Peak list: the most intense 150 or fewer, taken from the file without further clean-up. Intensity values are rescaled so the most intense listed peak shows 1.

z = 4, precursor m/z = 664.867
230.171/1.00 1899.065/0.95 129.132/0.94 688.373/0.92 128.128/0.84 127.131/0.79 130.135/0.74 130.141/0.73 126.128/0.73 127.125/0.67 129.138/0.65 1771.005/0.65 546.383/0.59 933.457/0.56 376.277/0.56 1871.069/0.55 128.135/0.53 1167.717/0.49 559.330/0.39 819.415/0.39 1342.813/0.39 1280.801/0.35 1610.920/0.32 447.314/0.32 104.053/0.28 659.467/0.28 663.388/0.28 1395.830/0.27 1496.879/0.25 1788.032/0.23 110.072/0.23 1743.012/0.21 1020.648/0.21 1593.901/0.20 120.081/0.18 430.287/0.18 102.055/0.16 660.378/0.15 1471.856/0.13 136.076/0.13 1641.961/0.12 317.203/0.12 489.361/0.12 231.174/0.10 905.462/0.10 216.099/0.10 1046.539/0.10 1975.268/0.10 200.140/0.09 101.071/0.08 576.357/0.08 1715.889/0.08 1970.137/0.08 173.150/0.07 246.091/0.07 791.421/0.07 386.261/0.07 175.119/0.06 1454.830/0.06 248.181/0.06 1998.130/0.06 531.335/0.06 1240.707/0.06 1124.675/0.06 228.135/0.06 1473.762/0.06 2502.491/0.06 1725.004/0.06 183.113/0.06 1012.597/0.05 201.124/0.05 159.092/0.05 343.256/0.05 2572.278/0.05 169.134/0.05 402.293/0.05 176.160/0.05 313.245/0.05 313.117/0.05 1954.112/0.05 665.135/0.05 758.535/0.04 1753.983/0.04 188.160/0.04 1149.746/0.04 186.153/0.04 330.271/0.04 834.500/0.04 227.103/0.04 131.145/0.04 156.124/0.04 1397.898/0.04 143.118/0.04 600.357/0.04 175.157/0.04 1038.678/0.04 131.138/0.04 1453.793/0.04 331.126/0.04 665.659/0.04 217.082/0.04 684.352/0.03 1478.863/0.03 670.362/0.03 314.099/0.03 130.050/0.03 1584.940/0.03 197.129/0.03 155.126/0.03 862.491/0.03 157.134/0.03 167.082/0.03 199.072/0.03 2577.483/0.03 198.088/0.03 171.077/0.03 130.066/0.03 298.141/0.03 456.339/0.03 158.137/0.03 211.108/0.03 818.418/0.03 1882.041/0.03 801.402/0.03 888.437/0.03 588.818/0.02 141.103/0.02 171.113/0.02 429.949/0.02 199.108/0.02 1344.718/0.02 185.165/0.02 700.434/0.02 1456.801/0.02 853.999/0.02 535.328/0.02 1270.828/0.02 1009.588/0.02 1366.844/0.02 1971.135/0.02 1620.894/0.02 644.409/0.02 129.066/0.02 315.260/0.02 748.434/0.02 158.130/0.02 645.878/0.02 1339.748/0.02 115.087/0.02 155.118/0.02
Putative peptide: (tmt)-SLEEMNINTDIFK(tmt)SEAK(tmt) 99%
PTMs: a TMT 6/10/11-plex tag on the N-terminus, a TMT 6/10/11-plex tag on K13 and a TMT 6/10/11-plex tag on K17; Theoretical neutral mass: 2655.4398 Da; Backbone bonds with an ion: 15 of 16; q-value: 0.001; Residues whose order the peaks leave open: K13-S14
Fragment annotation:
102.055,immonium E
104.053,immonium M
120.081,immonium F
126.128,reporter
127.125,reporter
127.131,reporter
128.128,reporter
128.135,reporter
129.132,reporter
129.138,reporter
130.135,reporter
130.141,reporter
131.138,reporter
131.145,reporter
198.088,int NT-18
199.072,int TD-18
200.140,int NI-28
216.099,int NT
217.082,int TD
228.135,int NI
230.171,cleaved tag
231.174,cleaved tag M+1
246.091,int MN
313.117,int NTD-18
317.203,b1
331.126,int NTD
376.277,y1
402.293,a2
430.287,b2
447.314,y2
531.335,a3
559.330,b3
576.357,y3
660.378,a4
670.362,b4-18
688.373,b4
791.421,a5
801.402,b5-18
819.415,b5
853.999,y11-17^2
905.462,a6
933.457,b6
1020.648,y5
1046.539,b7
1167.717,y6
1280.801,y7
1395.830,y8
1478.863,y9-18
1496.879,y9
1593.901,y10-17
1610.920,y10

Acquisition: The sample comes from Homo sapiens. Sample conditions: strain: iPSC line with NKX2-1 GFP and SFTPC tdTomato reporters; material: iPSC-derived alveolar epithelial type 2 cells; genotype: doxycycline-inducible KRAS G12D in AAVS1; extract: whole proteome; tmt mix: doxycycline vs vehicle. The proteins underwent trypsin digestion. The instrument used was Q Exactive HF-X. These are deconvoluted peaks, so an ion of higher charge, the precursor included, can appear at its 1+ m/z.